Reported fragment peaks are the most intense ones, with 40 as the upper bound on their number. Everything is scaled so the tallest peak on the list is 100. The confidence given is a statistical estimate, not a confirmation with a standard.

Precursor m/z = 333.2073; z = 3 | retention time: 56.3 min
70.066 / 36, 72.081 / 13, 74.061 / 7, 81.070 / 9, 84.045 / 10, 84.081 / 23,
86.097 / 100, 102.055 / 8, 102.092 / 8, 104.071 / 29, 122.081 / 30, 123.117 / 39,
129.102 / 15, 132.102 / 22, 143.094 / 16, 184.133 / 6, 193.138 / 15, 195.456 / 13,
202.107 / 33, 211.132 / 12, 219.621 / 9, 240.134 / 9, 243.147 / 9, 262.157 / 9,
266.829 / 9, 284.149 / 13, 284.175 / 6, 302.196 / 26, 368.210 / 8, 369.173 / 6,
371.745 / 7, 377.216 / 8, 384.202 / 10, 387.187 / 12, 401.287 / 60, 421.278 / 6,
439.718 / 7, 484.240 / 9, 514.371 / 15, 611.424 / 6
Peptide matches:
#1 KEEPIRLL (confidence 0.99)
Modified residues: none; Molecular formula: C45H80N12O13; Precursor error: +3.3 ppm; Explained intensity: 48%; Protein's organism: Homo sapiens; Order taken from the database: K1-E3
Assigned peaks:
* 70.066 = imm. P
* 84.045 = imm. E-H2O
* 84.081 = imm. K-NH3
* 86.097 = imm. L/I
* 102.055 = imm. E
* 132.102 = y1
* 240.134 = b2-H2O
* 368.210 = b6-H2O²⁺
* 369.173 = b3-H2O
* 377.216 = b6²⁺
* 387.187 = b3
* 401.287 = y3
* 484.240 = b4
* 514.371 = y4
* 611.424 = y5

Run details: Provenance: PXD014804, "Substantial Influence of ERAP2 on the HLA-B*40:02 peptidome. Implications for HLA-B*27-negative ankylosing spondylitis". The sample was sourced from Homo sapiens. The peptides were measured without protease digestion. Spectra were recorded on Q Exactive using HCD fragmentation.